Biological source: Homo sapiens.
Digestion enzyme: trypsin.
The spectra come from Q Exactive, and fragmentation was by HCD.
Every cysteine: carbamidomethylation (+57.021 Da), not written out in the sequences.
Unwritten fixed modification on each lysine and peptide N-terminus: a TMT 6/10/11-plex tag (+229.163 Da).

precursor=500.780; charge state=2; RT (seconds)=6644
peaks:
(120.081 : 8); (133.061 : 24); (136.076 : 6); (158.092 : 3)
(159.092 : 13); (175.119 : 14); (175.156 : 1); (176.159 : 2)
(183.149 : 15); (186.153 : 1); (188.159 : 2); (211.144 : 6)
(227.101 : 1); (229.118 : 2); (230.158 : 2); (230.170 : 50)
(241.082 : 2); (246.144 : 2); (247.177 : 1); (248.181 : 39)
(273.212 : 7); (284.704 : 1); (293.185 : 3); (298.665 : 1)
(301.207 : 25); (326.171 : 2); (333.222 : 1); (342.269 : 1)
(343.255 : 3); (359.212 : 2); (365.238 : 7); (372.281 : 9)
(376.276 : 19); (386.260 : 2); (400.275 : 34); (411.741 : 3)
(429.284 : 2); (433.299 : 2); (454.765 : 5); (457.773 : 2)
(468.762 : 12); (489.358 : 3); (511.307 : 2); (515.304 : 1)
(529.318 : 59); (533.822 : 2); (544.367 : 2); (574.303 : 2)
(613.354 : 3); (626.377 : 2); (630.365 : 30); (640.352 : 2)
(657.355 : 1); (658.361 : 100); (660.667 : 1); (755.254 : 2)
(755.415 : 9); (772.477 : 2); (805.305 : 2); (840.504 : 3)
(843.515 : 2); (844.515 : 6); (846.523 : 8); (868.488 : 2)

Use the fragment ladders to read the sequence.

Precursor record: m/z 500.780 | charge 2+ | neutral mass 999.545 Da.

b ladder, starting at 1.007 for a proton, read from the N-terminus:
b1 301.207: +300.200 = A with the terminal +229.16
b2 400.275: +99.068 = V
b3 529.318: +129.043 = E
b4 658.361: +129.043 = E
b5 755.415: +97.054 = P
Gap from the last b ion to MH+ - H2O: 227.13 = a gap that could be A + R, or L/I + N, or Q + V

What the steps support is AVEEP(227.13 Da); they leave the rest open.

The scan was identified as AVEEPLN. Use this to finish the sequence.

227.13 = LN (calculated 227.127)
Total: 999.544 Da calculated, 999.545 Da from the precursor.

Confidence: 99%
Identified fragments: b4 at 658.361 | b3 at 529.318 | whole tag at 230.170 | b2 at 400.275 | a4 at 630.365 | b1 at 301.207 | y1 at 133.061 | internal PL-CO at 183.149 | b5 at 755.415 | a2 at 372.281 | a1 at 273.212 | internal PL at 211.144 | y2 at 246.144 | b3-H2O at 511.307 | b4-H2O at 640.352 | y3-NH3 at 326.171 | y2-NH3 at 229.118 | internal EP at 227.101